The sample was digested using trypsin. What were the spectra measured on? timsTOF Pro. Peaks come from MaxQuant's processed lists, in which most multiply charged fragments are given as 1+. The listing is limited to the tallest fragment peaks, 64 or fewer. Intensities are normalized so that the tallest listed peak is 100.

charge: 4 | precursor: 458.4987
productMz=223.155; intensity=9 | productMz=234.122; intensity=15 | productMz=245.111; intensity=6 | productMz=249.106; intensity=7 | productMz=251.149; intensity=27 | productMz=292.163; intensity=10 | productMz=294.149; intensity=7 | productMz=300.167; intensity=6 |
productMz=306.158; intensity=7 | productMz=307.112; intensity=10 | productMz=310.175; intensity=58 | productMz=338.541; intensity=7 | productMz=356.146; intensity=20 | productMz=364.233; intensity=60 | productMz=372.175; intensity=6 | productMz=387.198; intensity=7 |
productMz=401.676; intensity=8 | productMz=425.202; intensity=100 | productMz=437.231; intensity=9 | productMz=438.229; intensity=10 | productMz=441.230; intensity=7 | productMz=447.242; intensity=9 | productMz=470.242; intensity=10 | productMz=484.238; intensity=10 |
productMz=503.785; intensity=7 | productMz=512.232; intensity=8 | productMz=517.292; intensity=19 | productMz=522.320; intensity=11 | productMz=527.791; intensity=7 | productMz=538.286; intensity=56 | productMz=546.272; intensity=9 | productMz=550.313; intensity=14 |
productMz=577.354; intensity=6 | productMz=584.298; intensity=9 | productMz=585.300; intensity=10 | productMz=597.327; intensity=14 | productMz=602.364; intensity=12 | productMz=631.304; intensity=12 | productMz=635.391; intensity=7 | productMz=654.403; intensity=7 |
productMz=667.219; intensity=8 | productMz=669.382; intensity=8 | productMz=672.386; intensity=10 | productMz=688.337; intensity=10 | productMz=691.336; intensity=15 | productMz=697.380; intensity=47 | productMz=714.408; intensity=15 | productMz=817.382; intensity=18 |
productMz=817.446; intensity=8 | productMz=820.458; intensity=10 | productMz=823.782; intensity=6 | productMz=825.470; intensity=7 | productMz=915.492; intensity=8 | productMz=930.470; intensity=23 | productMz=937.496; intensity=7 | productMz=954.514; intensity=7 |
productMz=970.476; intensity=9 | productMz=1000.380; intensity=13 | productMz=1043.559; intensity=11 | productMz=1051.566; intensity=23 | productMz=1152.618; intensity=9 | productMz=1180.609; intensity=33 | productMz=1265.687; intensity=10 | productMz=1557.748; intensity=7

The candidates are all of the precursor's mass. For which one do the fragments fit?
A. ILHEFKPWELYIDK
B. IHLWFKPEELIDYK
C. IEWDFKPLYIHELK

B
Matched ions (b and y): 4 for A, 10 for B and 0 for C.

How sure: secure, 99%
Fragment ions: a2 223.16, b2 251.15, y2-H2O 292.16, internal-LW 300.17, y2 310.18, internal-PEE 356.15, b3 364.23, internal-EEL 372.18, y3 425.20, internal-HLW 437.23, internal-KPEE 484.24, a4 522.32, y4 538.29, b4 550.31, internal-HLWF 584.30, a5 669.38, b5 697.38, b6 825.47, b8 1051.57, a9 1152.62, b9 1180.61